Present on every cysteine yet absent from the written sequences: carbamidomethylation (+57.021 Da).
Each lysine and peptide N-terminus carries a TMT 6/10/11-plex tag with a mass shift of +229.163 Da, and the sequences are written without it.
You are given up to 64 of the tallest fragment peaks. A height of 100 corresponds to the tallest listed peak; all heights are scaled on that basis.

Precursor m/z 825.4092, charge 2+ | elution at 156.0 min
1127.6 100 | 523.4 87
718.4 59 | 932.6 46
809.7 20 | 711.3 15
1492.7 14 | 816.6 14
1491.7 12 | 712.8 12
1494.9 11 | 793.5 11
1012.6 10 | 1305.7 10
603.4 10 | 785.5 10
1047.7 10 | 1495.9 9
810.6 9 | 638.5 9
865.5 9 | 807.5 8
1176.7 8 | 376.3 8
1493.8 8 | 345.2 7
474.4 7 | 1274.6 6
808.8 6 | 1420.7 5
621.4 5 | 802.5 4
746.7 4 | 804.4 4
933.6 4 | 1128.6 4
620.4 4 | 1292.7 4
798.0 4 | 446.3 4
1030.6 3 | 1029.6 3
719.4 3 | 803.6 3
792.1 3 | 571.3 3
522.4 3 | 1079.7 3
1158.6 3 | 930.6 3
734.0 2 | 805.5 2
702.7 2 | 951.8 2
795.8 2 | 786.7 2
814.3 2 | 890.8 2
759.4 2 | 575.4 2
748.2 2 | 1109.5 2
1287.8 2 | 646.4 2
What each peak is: 1127.6 -> b7; 523.4 -> y2; 718.4 -> b4; 932.6 -> y5; 816.6 -> p-H2O²⁺; 1012.6 -> b6; 1305.7 -> y8; 603.4 -> b3; 785.5 -> y4; 1047.7 -> y6; 638.5 -> y3; 865.5 -> b5; 1176.7 -> y7; 376.3 -> y1; 345.2 -> b1; 474.4 -> b2; 1274.6 -> b8; 621.4 -> y3-NH3; 933.6 -> y5 iso1; 1128.6 -> b7 iso1; 620.4 -> y3-H2O; 446.3 -> a2; 1030.6 -> y6-NH3; 1029.6 -> y6-H2O; 719.4 -> b4 iso1; 1158.6 -> y7-H2O; 575.4 -> a3; 1109.5 -> b7-H2O; 1287.8 -> y8-H2O
Suggested sequence: DEEDFFDFK, 0.99
Theoretical neutral mass: 1648.8026 Da | Precursor mass error: +0.7 ppm | Explained intensity: 69% | Backbone bonds with an ion: 8 of 8 | From protein: PHD finger protein 20-like protein 1 (PHF20L1, A8MW92) | Species: Homo sapiens

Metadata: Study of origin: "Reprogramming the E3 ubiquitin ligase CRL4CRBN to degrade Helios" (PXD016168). The sample under study is from Homo sapiens. The sample: run type: fraction series; strain: Jurkat; material: cells; health: T-cell acute lymphoblastic leukemia cell line; time: 4 hours; tmt channels: vehicle (DMSO) x3, ALV1 1 µM, ALV2 1 µM; fraction: 18. The proteins underwent trypsin digestion. Fragmentation: CID; instrument: Orbitrap Fusion Lumos. The fragment scans are low resolution (about ±0.5 m/z).